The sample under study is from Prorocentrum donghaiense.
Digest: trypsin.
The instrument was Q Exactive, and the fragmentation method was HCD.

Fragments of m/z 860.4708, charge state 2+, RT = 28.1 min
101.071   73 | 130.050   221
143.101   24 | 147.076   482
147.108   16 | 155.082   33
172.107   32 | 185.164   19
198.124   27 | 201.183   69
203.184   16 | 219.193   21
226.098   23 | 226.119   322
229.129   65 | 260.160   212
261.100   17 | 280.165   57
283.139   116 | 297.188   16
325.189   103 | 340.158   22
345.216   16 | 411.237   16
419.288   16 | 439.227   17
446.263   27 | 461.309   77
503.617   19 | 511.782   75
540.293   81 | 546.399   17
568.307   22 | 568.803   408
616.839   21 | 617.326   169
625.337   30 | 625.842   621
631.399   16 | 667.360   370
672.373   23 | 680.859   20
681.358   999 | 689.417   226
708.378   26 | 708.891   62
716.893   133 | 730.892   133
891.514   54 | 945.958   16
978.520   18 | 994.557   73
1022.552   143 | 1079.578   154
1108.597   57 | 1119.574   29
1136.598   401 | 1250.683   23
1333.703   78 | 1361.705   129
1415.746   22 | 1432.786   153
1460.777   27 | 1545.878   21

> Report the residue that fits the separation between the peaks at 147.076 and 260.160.
Gap 113.084: leucine or isoleucine (L/I), residue mass 113.084.

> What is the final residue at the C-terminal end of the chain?
Glutamine, Q.

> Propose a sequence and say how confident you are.
[iTRAQ8plex]-RIDTTMGGPQVIQ 99%

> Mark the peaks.
101.071 [immonium Q] | 130.050 [y1-NH3] | 147.076 [y1] | 155.082 [int. GP] | 198.124 [int. PQ-CO] | 226.119 [int. PQ] | 260.160 [y2] | 283.139 [int. GPQ] | 340.158 [int. GGPQ] | 461.309 [b1] | 511.782 [b6^2+] | 540.293 [b7^2+] | 546.399 [a2] | 568.803 [b8^2+] | 617.326 [b9^2+] | 681.358 [b10^2+] | 689.417 [b3] | 730.892 [b11^2+] | 891.514 [b5] | 994.557 [a6] | 1022.552 [b6] | 1079.578 [b7] | 1108.597 [a8] | 1119.574 [b8-NH3] | 1136.598 [b8] | 1361.705 [b10] | 1432.786 [a11] | 1460.777 [b11]